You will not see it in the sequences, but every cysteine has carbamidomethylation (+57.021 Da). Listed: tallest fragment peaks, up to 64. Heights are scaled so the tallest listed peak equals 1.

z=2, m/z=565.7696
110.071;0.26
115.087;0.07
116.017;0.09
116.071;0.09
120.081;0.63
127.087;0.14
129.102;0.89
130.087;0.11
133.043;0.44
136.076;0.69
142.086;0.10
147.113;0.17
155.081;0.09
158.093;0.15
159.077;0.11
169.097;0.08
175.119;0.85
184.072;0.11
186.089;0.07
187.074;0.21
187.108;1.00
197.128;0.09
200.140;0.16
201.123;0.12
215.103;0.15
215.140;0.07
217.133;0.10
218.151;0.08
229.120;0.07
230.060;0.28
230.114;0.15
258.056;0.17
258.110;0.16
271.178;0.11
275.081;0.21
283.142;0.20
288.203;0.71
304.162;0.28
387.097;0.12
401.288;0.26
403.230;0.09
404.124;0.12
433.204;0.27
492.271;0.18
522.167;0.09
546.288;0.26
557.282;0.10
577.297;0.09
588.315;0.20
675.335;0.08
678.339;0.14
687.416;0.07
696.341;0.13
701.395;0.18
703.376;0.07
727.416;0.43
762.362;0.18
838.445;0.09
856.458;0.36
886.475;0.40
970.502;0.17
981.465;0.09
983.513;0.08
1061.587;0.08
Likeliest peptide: CNEYYLLR
How sure: 99%
Elemental formula: C50H75N13O15S
Monoisotopic mass: 1129.5226 Da
Mass error: +1.8 ppm
Cleavages seen: 6 of 7
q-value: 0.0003
Taxon: Homo sapiens
Order taken from the database: none
Assignments:
* 133.043 = a1
* 136.076 = Y immonium
* 158.093 = y1-NH3
* 175.119 = y1
* 258.056 = b2-NH3
* 271.178 = y2-NH3
* 275.081 = b2
* 288.203 = y2
* 387.097 = b3-NH3
* 401.288 = y3
* 404.124 = b3
* 727.416 = y5
* 838.445 = y6-H2O
* 856.458 = y6
* 970.502 = y7

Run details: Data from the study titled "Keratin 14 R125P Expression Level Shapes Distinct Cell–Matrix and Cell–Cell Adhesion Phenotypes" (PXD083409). Biological source: Homo sapiens. The sample: material: integrin adhesion complexes from keratinocytes; time: 72 h culture; extract: DTBP-crosslinked integrin adhesion complex isolation, in-gel trypsin digestion. The proteins had been digested by trypsin. Mass spectrometer: Q Exactive HF.